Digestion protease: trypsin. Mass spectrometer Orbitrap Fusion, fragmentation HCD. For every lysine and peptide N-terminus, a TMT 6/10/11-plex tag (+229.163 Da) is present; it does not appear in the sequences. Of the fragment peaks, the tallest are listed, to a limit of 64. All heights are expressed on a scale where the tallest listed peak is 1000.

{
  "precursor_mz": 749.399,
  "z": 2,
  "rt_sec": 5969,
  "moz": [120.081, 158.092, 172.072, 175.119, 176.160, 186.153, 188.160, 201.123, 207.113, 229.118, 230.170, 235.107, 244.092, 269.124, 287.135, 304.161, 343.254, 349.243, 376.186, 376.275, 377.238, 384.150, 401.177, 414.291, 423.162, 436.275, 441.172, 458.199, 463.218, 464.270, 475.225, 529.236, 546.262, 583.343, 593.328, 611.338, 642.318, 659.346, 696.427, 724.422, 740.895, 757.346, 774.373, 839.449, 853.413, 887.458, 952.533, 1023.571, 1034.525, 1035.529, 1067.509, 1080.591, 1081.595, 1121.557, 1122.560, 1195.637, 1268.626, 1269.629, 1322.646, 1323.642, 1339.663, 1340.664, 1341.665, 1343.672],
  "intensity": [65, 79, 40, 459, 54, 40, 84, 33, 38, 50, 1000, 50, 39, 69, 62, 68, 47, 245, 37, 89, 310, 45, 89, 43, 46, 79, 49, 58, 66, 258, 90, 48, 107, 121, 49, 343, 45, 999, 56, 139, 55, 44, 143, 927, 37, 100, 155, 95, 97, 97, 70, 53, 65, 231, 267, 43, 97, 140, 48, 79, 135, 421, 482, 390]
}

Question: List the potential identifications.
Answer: FSFIDLAGNER (prob. 0.99)

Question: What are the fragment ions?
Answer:
immonium F 120.08
y1-NH3 158.09
internal-GN 172.07
y1 175.12
internal-ID-CO 201.12
internal-SF-CO 207.11
internal-ID 229.12
cleaved tag 230.17
internal-SF 235.11
internal-NE 244.09
y2-NH3 287.14
y2 304.16
a1 349.24
internal-FID 376.19
b1 377.24
y3-NH3 401.18
a2 436.28
y4-NH3 458.20
internal-SFID 463.22
b2 464.27
y4 475.23
y5-NH3 529.24
y5 546.26
a3 583.34
b3-H2O 593.33
b3 611.34
y6-NH3 642.32
y6 659.35
a4 696.43
b4 724.42
y7-NH3 757.35
y7 774.37
b5 839.45
y8 887.46
b6 952.53
b7 1023.57
y9 1034.53
y9 isotope 1035.53
b8 1080.59
b8 isotope 1081.60
y10 1121.56
y10 isotope 1122.56

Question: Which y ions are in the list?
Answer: y1, y2, y4, y5, y6, y7, y8, y9 and y10.

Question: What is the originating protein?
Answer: Kinesin-like protein Klp10A (Klp10A, Q960Z0), residues 510 to 520.

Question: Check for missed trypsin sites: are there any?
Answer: No.

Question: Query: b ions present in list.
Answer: b1, b2, b3, b4, b5, b6, b7 and b8.